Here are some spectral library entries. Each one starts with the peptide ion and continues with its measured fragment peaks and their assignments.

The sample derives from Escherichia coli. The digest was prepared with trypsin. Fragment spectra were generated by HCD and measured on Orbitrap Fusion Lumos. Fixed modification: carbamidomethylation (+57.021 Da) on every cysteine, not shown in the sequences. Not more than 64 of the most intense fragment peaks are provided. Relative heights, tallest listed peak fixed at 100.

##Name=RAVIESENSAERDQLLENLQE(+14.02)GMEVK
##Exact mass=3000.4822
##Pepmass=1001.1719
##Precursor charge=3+
M/Z | Relative intensity | Annotation
:-: | :-: | :-:
178.285 | 48.69 | 
178.290 | 48.56 | 
246.182 | 30.74 | y2
250.375 | 9.03 | 
332.602 | 11.09 | 
357.213 | 8.35 | y3-18
379.641 | 9.40 | 
379.669 | 9.40 | 
386.698 | 8.48 | 
406.466 | 8.09 | 
428.289 | 10.72 | 
472.359 | 8.96 | 
506.266 | 11.02 | y4
563.287 | 11.25 | y5
661.378 | 8.61 | 
729.355 | 15.90 | b13^2+
729.859 | 19.59 | b13^2+ 13C
793.385 | 8.84 | b14^2+
814.076 | 9.03 | 
834.407 | 9.44 | y7
850.427 | 10.36 | 
891.977 | 10.43 | 
906.467 | 23.42 | b16^2+
920.115 | 8.24 | 
944.143 | 9.58 | 
953.494 | 13.87 | 
954.826 | 10.03 | 
957.446 | 9.04 | 
961.508 | 8.95 | 
968.169 | 8.77 | 
968.838 | 12.40 | 
969.168 | 43.29 | 
969.504 | 100.00 | 
970.990 | 13.94 | b17^2+
971.490 | 32.37 | 
977.974 | 10.63 | 
992.514 | 11.81 | 
995.166 | 14.70 | precursor-18^3+
995.498 | 38.68 | precursor-17^3+
997.271 | 21.88 | 
1028.010 | 14.70 | b18^2+
1028.510 | 23.56 | b18^2+ 13C
1061.529 | 9.76 | y9
1070.557 | 11.52 | 
1071.057 | 16.48 | 
1081.498 | 8.78 | 
1084.556 | 17.89 | b19^2+
1106.550 | 14.46 | 
1148.584 | 30.70 | b20^2+
1149.084 | 58.40 | b20^2+ 13C
1186.571 | 9.16 | b11
1206.111 | 10.56 | 
1217.084 | 11.47 | y21^2+
1220.113 | 17.42 | b21^2+
1220.612 | 28.53 | b21^2+ 13C
1248.622 | 25.02 | b22^2+
1253.266 | 10.31 | 
1288.570 | 11.67 | 
1365.164 | 11.30 | 
1378.669 | 30.03 | b24^2+
1379.166 | 89.10 | y24-17^2+
1414.695 | 12.47 | y25-17^2+
1428.207 | 9.36 | b25^2+
1428.702 | 36.97 | 
$$$$
Assignment confidence: strong, 90%